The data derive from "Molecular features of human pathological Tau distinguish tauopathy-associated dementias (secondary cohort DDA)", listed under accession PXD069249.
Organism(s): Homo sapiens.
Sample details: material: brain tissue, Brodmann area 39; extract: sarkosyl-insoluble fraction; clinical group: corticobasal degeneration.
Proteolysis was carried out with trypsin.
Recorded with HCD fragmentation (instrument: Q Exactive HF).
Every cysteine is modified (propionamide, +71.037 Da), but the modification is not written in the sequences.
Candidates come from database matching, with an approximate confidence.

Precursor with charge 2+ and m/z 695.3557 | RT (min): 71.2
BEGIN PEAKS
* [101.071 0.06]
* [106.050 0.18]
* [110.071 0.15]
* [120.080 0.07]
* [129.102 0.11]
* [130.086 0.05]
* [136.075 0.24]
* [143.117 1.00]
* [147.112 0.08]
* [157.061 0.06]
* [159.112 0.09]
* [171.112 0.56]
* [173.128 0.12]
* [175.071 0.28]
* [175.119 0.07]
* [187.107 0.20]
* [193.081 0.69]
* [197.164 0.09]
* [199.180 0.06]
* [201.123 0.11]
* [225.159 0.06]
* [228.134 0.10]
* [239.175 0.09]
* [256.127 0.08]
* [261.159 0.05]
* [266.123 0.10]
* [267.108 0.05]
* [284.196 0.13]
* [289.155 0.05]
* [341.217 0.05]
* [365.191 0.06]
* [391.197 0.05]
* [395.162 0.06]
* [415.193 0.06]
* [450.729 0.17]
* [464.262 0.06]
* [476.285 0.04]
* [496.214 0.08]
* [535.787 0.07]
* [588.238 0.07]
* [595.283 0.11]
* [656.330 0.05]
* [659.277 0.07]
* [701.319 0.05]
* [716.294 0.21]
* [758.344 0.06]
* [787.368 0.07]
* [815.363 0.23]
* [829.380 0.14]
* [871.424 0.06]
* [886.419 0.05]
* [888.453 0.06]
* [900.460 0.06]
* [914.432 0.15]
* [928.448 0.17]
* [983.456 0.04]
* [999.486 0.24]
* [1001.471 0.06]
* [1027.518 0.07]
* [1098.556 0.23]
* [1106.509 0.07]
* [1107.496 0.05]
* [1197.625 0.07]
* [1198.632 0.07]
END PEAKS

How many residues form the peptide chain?
13 amino acid residues.

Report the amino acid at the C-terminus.
Serine, symbol S.

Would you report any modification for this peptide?
No, none to report.

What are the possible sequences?
1) GILGYTEHQVVSS, 0.99

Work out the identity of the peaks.
y1 106.050; y2 193.081; y6 656.330; y8 886.419; y10 1106.509; b2 171.112; b3 284.196; b4 341.217; b8 871.424; b9 999.486; b10 1098.556; b11 1197.625; y2-H2O 175.071; a2 143.117; int(VS-CO) 159.112; int(VS) 187.107; int(QV) 228.134; int(HQ) 266.123; int(EH) 267.108; int(HQV) 365.191; int(HQVV) 464.262; int(TEHQ) 496.214; imm(Q) 101.071; imm(H) 110.071; imm(Y) 136.075; b11 M+1 1198.632